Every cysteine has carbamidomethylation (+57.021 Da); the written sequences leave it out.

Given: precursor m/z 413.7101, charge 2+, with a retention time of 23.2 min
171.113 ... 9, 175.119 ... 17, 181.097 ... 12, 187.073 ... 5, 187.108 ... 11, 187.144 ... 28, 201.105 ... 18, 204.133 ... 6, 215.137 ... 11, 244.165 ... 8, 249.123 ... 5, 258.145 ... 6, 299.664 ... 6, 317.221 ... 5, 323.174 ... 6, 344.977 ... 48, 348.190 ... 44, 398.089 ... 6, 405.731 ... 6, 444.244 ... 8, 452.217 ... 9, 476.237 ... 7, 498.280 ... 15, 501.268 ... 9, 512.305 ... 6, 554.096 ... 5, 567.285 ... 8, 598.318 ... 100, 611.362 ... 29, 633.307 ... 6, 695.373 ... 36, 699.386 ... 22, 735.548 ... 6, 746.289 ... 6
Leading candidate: MPPGPAEK (prob. 98%)
Modifications: none
Taxon: Aquifex aeolicus
Observed mass: 825.406 Da
Fragment ions: 201.105 [a2]; 258.145 [y2-H2O]; 299.664 [y6(2+)]; 323.174 [internal PGPA]; 348.190 [y7(2+)]; 444.244 [y4]; 452.217 [internal PGPAE]; 501.268 [y5]; 598.318 [y6]; 695.373 [y7]

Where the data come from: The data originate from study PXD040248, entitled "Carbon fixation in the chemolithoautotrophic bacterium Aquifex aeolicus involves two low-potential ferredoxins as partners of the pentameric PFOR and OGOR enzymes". Material from Aquifex aeolicus was analysed. Recorded for this sample: strain: VF5; material: cells; medium: SME mineral medium with thiosulfate under H2/CO2; time: late exponential phase; extract: total protein extract (5% SDS), S-Trap digestion. Digested with trypsin. How were the spectra acquired? On Q Exactive, using HCD.